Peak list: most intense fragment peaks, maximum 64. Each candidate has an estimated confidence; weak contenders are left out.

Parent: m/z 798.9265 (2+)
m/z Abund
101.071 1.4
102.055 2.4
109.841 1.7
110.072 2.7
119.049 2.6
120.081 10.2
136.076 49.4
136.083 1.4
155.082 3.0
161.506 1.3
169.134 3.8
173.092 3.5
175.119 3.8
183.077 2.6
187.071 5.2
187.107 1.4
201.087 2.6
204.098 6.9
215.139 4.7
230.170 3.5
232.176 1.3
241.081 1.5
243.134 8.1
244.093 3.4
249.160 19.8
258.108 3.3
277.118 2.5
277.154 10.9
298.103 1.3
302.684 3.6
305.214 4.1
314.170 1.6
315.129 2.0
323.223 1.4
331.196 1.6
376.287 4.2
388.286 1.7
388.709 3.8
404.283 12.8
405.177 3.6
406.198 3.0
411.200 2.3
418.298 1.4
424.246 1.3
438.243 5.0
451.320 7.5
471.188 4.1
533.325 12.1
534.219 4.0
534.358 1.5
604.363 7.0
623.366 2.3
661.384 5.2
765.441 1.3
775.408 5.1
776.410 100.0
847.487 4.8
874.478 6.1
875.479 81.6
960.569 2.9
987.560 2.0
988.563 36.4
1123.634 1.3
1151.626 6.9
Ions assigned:
204.098	y2 +AN
404.283	b1 +[+304.2071]-V
533.325	b2 +E
604.363	b3 +A
661.384	b4 +G
776.410	b5 +D
875.479	b6 +V
988.563	b7 +I
1151.626	b8 +Y
187.071	y2-NH3
315.129	y3-H2O
376.287	a1
847.487	a6
960.569	a7
1123.634	a8
173.092	int. EA-CO
183.077	int. EA-H2O
201.087	int. EA
215.139	int. IE-CO
243.134	int. IE
244.093	int. AGD
249.160	int. IY-CO
258.108	int. EAG
277.154	int. IY
314.170	int. IEA
406.198	int. YIE
102.055	E immonium
136.076	Y immonium
305.214	cleaved tag
Suggested sequence: [+304.2071]-VEAGDVIYIEAN
Certainty: near certain
Calculated mass: 1595.8367 Da; Intensity explained: 80%; Bonds covered: 9 of 11; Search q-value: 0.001; Protein: RuvB-like 1 (RUVBL1, Q9Y265); Protein positions: 185-196; Neutral mass: 1595.838 Da

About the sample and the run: Source species: Homo sapiens. Recorded for this sample: strain: HEK293; material: cells; fraction: 2. Proteolytic enzyme: trypsin. Instrument: Q Exactive (fragmentation by HCD).